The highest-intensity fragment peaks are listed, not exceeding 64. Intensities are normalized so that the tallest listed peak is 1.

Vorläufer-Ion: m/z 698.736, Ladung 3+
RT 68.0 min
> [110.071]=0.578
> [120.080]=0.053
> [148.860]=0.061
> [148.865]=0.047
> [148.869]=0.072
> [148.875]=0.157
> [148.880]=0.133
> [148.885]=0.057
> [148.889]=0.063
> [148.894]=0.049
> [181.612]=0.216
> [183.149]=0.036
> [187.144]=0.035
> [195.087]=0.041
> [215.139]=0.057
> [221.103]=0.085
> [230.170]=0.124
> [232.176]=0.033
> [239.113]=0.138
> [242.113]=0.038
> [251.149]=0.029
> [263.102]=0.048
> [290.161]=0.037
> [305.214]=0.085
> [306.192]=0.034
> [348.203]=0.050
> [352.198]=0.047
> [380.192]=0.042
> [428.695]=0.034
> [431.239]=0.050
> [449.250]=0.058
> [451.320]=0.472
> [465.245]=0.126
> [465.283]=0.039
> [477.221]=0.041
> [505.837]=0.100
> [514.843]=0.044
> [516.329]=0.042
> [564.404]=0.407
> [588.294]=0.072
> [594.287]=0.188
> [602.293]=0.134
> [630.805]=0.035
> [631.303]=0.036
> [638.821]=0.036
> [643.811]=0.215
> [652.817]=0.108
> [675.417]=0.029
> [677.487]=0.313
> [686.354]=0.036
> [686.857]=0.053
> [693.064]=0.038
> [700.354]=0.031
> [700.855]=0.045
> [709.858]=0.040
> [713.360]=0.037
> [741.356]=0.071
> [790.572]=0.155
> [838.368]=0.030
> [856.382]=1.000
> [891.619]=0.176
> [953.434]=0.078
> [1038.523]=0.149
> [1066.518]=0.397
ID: (tmtpro)-C(cam)EFDPLHTLLLK(tmtpro)
Assignment confidence: almost certain, 99%
Calculated mass: 2093.1840 Da | Share of listed intensity explained: 77% | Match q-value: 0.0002 | From protein: Cordon-bleu protein-like 1 (COBLL1, Q53SF7) | Location: 180-191 | Organism: Homo sapiens | Order taken from the database: none
Fragment ions: 110.071 H immonium; 120.080 F immonium; 187.144 internal-TL-CO; 215.139 internal-TL; 221.103 internal-HT-H2O; 239.113 internal-HT; 251.149 internal-LH; 263.102 internal-FD; 305.214 whole tag; 348.203 internal-PLH; 352.198 internal-LHT; 449.250 internal-PLHT; 451.320 y1; 465.245 b1; 465.283 internal-LHTL; 505.837 y6-H2O(2+); 514.843 y6(2+); 564.404 y2; 594.287 b2; 602.293 b7(2+); 643.811 b8-H2O(2+); 652.817 b8(2+); 675.417 internal-PLHTLL; 677.487 y3; 693.064 precursor-NH3(3+); 700.354 b9-H2O(2+); 700.855 b9-H2O(2+) M+1; 713.360 a3; 741.356 b3; 790.572 y4; 838.368 b4-H2O; 856.382 b4; 891.619 y5; 953.434 b5; 1038.523 a6; 1066.518 b6

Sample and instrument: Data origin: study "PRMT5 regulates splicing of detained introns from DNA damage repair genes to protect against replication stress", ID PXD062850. The sample under study is from Homo sapiens. The study asks why Merkel cell carcinoma cells are sensitive to PRMT5 inhibition. Cells were treated with a PRMT5 inhibitor for 4, 8 or 12 days and profiled by multiplexed TMT proteomics, alongside CRISPR screening and transcriptome analysis of detained intron splicing. Recorded for this sample: material: Merkel cell carcinoma cells. Enzyme: trypsin. Acquisition details: instrument Orbitrap Eclipse, fragmentation HCD.